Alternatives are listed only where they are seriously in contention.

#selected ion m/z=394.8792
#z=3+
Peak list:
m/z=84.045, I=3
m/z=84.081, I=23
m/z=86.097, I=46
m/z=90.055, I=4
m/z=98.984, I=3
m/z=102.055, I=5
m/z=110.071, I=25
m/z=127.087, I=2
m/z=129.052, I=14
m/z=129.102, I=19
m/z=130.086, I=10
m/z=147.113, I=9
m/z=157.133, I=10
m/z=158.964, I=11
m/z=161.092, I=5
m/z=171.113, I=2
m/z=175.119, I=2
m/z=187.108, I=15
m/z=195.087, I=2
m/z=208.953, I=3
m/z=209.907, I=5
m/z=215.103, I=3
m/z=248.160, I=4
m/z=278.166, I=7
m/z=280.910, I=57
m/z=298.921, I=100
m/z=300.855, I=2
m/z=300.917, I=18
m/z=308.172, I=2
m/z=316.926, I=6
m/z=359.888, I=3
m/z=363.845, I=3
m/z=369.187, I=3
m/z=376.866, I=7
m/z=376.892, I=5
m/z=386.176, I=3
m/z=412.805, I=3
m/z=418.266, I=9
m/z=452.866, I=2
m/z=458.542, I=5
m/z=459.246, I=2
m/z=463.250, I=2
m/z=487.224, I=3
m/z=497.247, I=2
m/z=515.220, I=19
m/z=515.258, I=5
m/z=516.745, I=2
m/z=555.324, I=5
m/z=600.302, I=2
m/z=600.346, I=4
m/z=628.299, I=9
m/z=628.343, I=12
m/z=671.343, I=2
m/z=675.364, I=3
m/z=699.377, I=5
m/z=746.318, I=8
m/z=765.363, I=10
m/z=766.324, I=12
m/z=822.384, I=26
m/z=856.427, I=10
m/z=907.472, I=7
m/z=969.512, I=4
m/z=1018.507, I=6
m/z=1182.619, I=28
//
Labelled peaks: 147.113 [y1 +K]; 248.160 [y2 +T]; 418.266 [y4 +GL]; 555.324 [y5 +H]; 278.166 [y5²⁺]; 386.176 [b3 +DRN]; 515.220 [b4 +E]; 628.299 [b5 +I]; 765.363 [b6 +H]; 822.384 [b7 +G]; 129.102 [y1-H2O]; 130.086 [y1-NH3]; 1018.507 [b9-H2O]; 487.224 [a4]; 1182.619 [p]; 308.172 [internal-IHG]; 84.045 [imm(E-H2O)]; 84.081 [imm(K-NH3)]; 86.097 [imm(L/I)]; 102.055 [imm(E)]; 110.071 [imm(H)]
Best match: DRNEIHGLTK
Confidence: 0.99
Next best: none in contention
Modifications: none | Chemical formula: C49H83N17O17 | Mass error: +0.4 ppm | Protein: Uncharacterized protein (NVIE_007860, A0A060HI81) | Taxon: Nitrososphaera viennensis | Residues the ladder does not order: D1-N3

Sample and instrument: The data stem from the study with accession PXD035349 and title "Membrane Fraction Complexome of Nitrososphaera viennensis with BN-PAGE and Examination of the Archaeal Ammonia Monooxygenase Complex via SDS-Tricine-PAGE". Source species: Nitrososphaera viennensis EN76. The peptides come from proteins digested with trypsin. MS instrument: Q Exactive HF. The peak lists were processed by MaxQuant, which moves fragments of known charge to their 1+ m/z.